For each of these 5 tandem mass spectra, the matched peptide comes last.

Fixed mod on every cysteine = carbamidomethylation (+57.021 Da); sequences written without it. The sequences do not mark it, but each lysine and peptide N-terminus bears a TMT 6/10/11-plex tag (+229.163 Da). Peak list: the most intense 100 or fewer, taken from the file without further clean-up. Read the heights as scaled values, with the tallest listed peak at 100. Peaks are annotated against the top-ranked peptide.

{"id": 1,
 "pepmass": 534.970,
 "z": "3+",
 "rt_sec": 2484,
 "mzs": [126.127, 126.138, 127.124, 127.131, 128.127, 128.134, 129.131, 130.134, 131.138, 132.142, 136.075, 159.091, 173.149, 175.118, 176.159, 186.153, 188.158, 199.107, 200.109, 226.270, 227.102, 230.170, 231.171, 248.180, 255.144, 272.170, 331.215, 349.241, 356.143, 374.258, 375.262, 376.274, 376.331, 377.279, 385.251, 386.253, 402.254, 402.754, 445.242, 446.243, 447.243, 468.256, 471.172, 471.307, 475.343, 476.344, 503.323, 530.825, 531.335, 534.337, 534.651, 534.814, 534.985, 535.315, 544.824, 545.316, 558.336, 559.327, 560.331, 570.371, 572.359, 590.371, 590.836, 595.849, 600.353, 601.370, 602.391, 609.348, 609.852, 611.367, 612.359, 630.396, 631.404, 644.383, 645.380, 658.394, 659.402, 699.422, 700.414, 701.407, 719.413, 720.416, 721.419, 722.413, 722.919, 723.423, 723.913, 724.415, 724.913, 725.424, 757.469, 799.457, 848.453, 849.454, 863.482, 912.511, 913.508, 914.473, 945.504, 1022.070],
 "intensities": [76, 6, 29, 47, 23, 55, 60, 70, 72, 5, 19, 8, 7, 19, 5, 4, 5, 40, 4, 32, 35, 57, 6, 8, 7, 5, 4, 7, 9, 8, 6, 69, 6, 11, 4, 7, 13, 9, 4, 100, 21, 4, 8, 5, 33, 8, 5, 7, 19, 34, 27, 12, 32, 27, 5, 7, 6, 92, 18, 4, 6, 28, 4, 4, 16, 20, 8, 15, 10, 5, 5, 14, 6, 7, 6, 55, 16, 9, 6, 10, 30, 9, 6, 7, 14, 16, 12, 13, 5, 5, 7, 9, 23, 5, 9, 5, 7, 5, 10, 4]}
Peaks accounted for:
- b(2), 446.243
- b(3), 559.327
- reporter, 126.127
- reporter, 131.138
- reporter, 130.134
- y(1), 376.274
- reporter, 129.131
- cleaved tag, 230.170
- reporter, 128.134
- b(4), 658.394
- reporter, 127.131
- internal PE-CO, 199.107
- internal PE, 227.102
- y(2), 475.343
- y(4), 719.413
- reporter, 127.124
- y(3), 590.371
- y(5), 848.453
- reporter, 128.127
- b(2) iso1, 447.243
- a(3), 531.335
- b(3) iso1, 560.331
- b(4) iso1, 659.402
- a(4), 630.396
- y(1) iso1, 377.279
- y(4)-H2O, 701.407
- y(6), 945.504
- internal PEE, 356.143
- y(4) iso1, 720.416
- internal PEED, 471.172
- y(2) iso1, 476.344
- cleaved tag iso1, 231.171
- y(4) iso2, 721.419
- y(3)-H2O, 572.359
- a(4) iso1, 631.404
- reporter iso1, 132.142
- y(5) iso1, 849.454
- internal PE-CO iso1, 200.109
- b(1), 331.215
Top hit: TDLVPEEDVK (confidence 99%)
Elemental formula: C65[13C]8H121N13[15N]2O24
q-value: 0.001

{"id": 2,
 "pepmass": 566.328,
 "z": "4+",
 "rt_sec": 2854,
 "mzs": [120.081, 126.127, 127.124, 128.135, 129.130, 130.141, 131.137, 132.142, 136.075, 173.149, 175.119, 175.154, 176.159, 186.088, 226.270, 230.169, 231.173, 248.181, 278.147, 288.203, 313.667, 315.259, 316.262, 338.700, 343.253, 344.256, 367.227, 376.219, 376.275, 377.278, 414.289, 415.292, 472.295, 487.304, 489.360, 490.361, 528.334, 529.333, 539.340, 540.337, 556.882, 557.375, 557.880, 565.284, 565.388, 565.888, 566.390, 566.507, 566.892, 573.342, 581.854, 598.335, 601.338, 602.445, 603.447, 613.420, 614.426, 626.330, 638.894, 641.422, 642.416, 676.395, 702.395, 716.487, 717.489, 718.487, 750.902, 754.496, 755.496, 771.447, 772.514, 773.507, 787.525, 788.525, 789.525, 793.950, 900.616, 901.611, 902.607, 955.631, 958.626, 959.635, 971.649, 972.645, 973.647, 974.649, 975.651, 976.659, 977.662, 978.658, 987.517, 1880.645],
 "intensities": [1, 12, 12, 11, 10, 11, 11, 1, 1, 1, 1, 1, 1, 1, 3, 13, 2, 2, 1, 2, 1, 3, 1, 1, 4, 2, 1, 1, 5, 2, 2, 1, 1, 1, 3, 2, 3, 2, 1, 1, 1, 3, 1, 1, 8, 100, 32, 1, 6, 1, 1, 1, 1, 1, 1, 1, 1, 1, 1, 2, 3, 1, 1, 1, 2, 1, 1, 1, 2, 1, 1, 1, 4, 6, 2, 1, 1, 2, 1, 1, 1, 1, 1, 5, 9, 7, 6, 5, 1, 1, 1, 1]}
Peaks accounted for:
- cleaved tag, 230.169
- reporter, 126.127
- reporter, 127.124
- reporter, 128.135
- reporter, 130.141
- reporter, 131.137
- reporter, 129.130
- y(1), 376.275
- b(1), 343.253
- a(1), 315.259
- cleaved tag iso1, 231.173
- b(1) iso1, 344.256
- y(1) iso1, 377.278
- b(3), 601.338
- a(1) iso1, 316.262
- y(2), 539.340
- b(7), 987.517
- reporter iso1, 132.142
- b(5), 771.447
- a(3), 573.342
- y(3), 676.395
- b(2), 472.295
- y(5)++, 581.854
- b(10)++, 793.950
- imm(Y), 136.075
- y(3)++, 338.700
Top hit: IEELGSELKEHYK (confidence 99%)
Elemental formula: C94[13C]12H171N20[15N]3O30
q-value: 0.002
Organism: Homo sapiens

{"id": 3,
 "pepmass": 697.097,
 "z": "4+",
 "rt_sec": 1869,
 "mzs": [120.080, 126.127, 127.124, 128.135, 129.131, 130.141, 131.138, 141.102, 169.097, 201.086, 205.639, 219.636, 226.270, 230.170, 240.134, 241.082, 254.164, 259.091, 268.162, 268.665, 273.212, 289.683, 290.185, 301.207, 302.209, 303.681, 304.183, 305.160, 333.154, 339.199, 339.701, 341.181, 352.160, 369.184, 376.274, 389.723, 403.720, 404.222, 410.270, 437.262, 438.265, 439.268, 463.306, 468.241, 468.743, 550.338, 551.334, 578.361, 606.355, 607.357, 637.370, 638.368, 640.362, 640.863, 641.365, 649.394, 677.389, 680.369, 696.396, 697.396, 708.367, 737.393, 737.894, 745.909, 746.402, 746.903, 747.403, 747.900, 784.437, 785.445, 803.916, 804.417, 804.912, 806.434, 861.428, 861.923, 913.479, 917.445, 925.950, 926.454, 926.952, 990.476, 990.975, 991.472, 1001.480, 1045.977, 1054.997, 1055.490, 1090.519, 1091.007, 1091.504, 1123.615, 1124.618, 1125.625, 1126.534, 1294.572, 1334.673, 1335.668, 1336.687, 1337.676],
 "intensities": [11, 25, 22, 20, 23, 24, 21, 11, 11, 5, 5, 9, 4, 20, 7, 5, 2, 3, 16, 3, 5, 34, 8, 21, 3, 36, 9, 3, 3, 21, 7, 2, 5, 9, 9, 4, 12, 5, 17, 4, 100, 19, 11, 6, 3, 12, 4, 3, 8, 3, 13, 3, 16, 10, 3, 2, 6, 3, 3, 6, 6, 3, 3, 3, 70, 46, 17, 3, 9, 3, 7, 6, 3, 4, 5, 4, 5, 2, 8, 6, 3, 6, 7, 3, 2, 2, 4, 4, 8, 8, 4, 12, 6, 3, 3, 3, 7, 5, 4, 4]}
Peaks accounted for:
- b(2), 438.265
- y(11)++, 746.402
- y(11)++ iso1, 746.903
- b(4)++, 303.681
- reporter, 126.127
- reporter, 130.141
- reporter, 129.131
- reporter, 127.124
- reporter, 131.138
- b(5)++, 339.199
- b(1), 301.207
- reporter, 128.135
- cleaved tag, 230.170
- b(2) iso1, 439.268
- a(2), 410.270
- y(11)++ iso2, 747.403
- y(9)++, 640.362
- b(3)++, 268.162
- y(4), 637.370
- b(6)++, 403.720
- y(8), 1123.615
- y(3), 550.338
- imm(F), 120.080
- internal PA, 169.097
- internal PA-CO, 141.102
- y(2), 463.306
- y(9)++ iso1, 640.863
- b(2)++, 219.636
- y(5), 784.437
- y(1), 376.274
- b(4)++ iso1, 304.183
- b(4), 606.355
- y(14)++, 925.950
- y(17)++, 1090.519
- y(12)++, 803.916
- internal PAA, 240.134
- y(15)++ iso1, 990.975
- b(5)++ iso1, 339.701
- b(7)++, 468.241
- b(5), 677.389
- y(12)++ iso1, 804.417
- y(14)++ iso1, 926.454
- internal PDRPIE, 708.367
- y(8) iso1, 1124.618
- y(15)++, 990.476
- b(6)++ iso1, 404.222
- a(1), 273.212
- internal EE-H2O, 241.082
- y(6), 913.479
- y(13)++, 861.428
- internal AE, 201.086
- y(16)++, 1054.997
- y(13)++ iso1, 861.923
- b(6), 806.434
- y(16)++ iso1, 1055.490
- y(11)++ iso3, 747.900
- y(11)-H2O++, 737.393
- internal EE, 259.091
- y(11)-H2O++ iso1, 737.894
- b(3)++ iso1, 268.665
- b(10), 1294.572
- y(15)++ iso2, 991.472
- a(4), 578.361
- y(14)++ iso2, 926.952
- b(7)++ iso1, 468.743
- y(4) iso1, 638.368
- y(9)++ iso2, 641.365
- b(1) iso1, 302.209
- b(4) iso1, 607.357
- y(5) iso1, 785.445
- y(8) iso2, 1125.625
- y(16)-H2O++, 1045.977
- a(5), 649.394
Top hit: AHPAAEEEDDPDRPIEFSSSK (confidence 99%)
Elemental formula: C114[13C]8H187N29[15N]2O43
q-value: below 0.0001
Organism: Homo sapiens

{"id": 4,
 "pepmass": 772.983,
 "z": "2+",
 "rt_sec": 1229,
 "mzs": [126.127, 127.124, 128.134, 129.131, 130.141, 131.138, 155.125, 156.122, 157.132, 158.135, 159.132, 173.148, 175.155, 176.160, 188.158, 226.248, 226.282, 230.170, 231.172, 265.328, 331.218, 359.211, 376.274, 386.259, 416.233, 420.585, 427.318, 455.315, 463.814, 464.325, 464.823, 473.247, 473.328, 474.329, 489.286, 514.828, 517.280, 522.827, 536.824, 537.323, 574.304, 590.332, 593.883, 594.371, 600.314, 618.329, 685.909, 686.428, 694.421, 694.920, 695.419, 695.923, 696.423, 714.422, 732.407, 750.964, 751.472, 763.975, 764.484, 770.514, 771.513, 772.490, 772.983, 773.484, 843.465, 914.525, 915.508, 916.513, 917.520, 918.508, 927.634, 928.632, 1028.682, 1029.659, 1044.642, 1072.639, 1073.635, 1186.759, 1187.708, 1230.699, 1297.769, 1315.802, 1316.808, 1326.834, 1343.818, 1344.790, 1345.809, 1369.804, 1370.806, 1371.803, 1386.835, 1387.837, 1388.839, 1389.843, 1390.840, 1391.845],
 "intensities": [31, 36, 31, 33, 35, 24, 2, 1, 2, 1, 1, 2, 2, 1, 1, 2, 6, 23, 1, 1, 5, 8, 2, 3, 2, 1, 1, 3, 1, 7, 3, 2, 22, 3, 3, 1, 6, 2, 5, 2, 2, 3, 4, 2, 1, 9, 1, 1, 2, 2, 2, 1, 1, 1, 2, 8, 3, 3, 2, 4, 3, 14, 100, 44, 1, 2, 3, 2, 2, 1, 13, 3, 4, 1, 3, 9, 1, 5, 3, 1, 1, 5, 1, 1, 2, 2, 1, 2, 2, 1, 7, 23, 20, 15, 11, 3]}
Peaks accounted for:
- precursor++, 772.983
- precursor++ iso1, 773.484
- reporter, 127.124
- reporter, 130.141
- reporter, 129.131
- reporter, 126.127
- reporter, 128.134
- reporter, 131.138
- cleaved tag, 230.170
- y(2), 473.328
- y(4), 927.634
- b(4), 618.329
- b(6), 1072.639
- b(1), 359.211
- y(4)++, 464.325
- b(3), 517.280
- y(7), 1186.759
- a(1), 331.218
- b(6)++, 536.824
- y(7)++, 593.883
- y(5), 1028.682
- precursor-H2O++, 763.975
- a(6), 1044.642
- y(2) iso1, 474.329
- y(4)++ iso1, 464.823
- y(2)-H2O, 455.315
- y(4) iso1, 928.632
- a(4), 590.332
- a(3), 489.286
- b(2), 416.233
- b(6)++ iso1, 537.323
- y(1), 376.274
- b(6) iso1, 1073.635
- b(4)-H2O, 600.314
- cleaved tag iso1, 231.172
Top hit: EGTTPKPK (confidence 98%)
Elemental formula: C61[13C]12H124N13[15N]3O19
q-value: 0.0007
Organism: Homo sapiens

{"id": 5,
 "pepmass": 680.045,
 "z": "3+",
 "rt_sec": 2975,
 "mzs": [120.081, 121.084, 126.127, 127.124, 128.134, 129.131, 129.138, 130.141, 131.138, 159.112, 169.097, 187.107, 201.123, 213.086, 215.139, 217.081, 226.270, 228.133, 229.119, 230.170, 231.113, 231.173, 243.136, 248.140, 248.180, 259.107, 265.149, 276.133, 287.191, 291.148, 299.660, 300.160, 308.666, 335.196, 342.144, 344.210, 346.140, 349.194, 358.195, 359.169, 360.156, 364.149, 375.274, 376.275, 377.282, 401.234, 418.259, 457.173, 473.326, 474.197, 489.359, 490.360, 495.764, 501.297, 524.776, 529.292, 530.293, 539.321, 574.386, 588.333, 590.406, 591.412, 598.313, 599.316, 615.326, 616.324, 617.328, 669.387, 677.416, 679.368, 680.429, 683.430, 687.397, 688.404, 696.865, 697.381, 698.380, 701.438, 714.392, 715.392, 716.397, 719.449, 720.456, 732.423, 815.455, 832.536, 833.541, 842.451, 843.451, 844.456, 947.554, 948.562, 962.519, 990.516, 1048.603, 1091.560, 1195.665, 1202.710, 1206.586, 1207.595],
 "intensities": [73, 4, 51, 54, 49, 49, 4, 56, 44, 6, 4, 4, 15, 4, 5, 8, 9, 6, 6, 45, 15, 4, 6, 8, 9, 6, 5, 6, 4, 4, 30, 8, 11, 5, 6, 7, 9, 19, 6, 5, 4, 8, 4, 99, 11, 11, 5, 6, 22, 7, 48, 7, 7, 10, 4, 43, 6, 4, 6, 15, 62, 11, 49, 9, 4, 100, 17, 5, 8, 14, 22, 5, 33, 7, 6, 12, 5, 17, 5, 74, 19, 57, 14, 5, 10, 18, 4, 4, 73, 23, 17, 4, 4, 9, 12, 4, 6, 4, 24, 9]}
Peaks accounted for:
- b(5), 616.324
- y(1), 376.275
- b(6), 715.392
- imm(F), 120.081
- b(7), 843.451
- y(3), 590.406
- y(4), 719.449
- reporter, 130.141
- reporter, 127.124
- reporter, 126.127
- reporter, 129.131
- reporter, 128.134
- b(5)-H2O, 598.313
- y(2), 489.359
- cleaved tag, 230.170
- reporter, 131.138
- b(4), 529.292
- a(6), 687.397
- b(10), 1206.586
- b(7) iso1, 844.456
- b(6) iso1, 716.397
- y(5), 832.536
- b(5) iso1, 617.328
- y(6), 947.554
- y(4)-H2O, 701.438
- internal DI-CO, 201.123
- a(5), 588.333
- y(4) iso1, 720.456
- y(7), 1048.603
- b(6)-H2O, 697.381
- y(3) iso1, 591.412
- b(3), 401.234
- y(1) iso1, 377.282
- a(7), 815.455
- a(4), 501.297
- b(10) iso1, 1207.595
- b(5)-H2O iso1, 599.316
- internal FTD-H2O, 346.140
- b(8), 990.516
- internal FTD, 364.149
- internal QF-CO, 248.140
- internal TD, 217.081
- b(2), 344.210
- y(2) iso1, 490.360
- a(6) iso1, 688.404
- internal VQ, 228.133
- internal SV-CO, 159.112
- internal QF, 276.133
- internal DI, 229.119
- b(4) iso1, 530.293
- y(8), 1195.665
- internal TL, 215.139
- b(6)-H2O iso1, 698.380
- internal SV, 187.107
- reporter, 129.138
- cleaved tag iso1, 231.173
- b(1), 287.191
- imm(F) iso1, 121.084
- internal SV-H2O, 169.097
- y(5) iso1, 833.541
- a(8), 962.519
- b(9), 1091.560
- y(6) iso1, 948.562
Top hit: GGGQSVQFTDIETLK (confidence 99%)
Elemental formula: C84[13C]8H150N20[15N]2O29
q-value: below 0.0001
Organism: Homo sapiens

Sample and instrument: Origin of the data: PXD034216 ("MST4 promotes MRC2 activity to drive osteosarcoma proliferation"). Source species: Homo sapiens. Experimental condition: strain: SaOS-2; material: osteosarcoma cells; tmt mix: MST4 overexpression and empty vector control, three replicates each. Cleaved with trypsin. Measured on Orbitrap Fusion (HCD).